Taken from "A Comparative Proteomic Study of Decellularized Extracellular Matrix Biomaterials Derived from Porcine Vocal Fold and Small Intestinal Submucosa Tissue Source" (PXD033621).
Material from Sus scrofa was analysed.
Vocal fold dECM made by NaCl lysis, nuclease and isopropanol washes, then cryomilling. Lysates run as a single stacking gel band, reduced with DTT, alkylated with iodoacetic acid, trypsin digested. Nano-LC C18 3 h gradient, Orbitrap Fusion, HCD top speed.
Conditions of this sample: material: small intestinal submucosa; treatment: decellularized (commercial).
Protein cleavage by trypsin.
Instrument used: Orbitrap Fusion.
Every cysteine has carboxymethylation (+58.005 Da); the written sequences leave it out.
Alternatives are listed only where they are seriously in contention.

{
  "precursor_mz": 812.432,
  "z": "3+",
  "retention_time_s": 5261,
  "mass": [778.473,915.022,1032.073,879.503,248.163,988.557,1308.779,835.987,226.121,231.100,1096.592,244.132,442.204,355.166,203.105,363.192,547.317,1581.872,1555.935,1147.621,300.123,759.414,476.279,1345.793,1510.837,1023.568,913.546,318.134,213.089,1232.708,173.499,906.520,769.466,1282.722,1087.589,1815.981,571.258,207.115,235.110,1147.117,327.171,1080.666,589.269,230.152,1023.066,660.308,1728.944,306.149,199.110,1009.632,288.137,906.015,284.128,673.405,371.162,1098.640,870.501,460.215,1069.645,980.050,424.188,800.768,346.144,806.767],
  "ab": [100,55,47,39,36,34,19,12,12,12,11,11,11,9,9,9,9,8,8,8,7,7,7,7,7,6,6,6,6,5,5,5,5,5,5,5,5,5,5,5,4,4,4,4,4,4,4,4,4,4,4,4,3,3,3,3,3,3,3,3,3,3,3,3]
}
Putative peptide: AATESFASDPILYRPVAVALDTK (99%)
Formula: C110H175N27O35 | Monoisotopic mass: 2434.2744 Da | Intensity explained: 83% | Bond coverage: 16 of 22 | Precursor neutral mass: 2434.274 Da | Stretches of unproven order: P10-I11, P15-V18, T22-K23
Labelled peaks: int(TE-28) at 203.105, int(SF-28) at 207.115, int(DP) at 213.089, b3-18 at 226.121, y2-18 at 230.152, int(TE) at 231.100, int(SF) at 235.110, b3 at 244.132, y2 at 248.163, int(SFA-18) at 288.137, int(SDP) at 300.123, int(SFA) at 306.149, int(TES) at 318.134, b4-18 at 355.166, y3 at 363.192, int(ASDP) at 371.162, y4 at 476.279, y5 at 547.317, b6-18 at 589.269, b7-18 at 660.308, y12(2+) at 673.405, y14-18(2+) at 769.466, y14(2+) at 778.473, parent-17(3+) at 806.767, y15(2+) at 835.987, y16-18(2+) at 870.501, y16(2+) at 879.503, y17-18(2+) at 906.015, y17-18(2+) isotope at 906.520, y9 at 913.546, y17(2+) at 915.022, y18-17(2+) at 980.050, y18(2+) at 988.557, y19-18(2+) at 1023.066, y19-17(2+) at 1023.568, y19(2+) at 1032.073, y10 at 1069.645, y20-18(2+) at 1087.589, y20(2+) at 1096.592, y21(2+) at 1147.117, y21(2+) isotope at 1147.621, y11 at 1232.708, y12 at 1345.793, y14 at 1555.935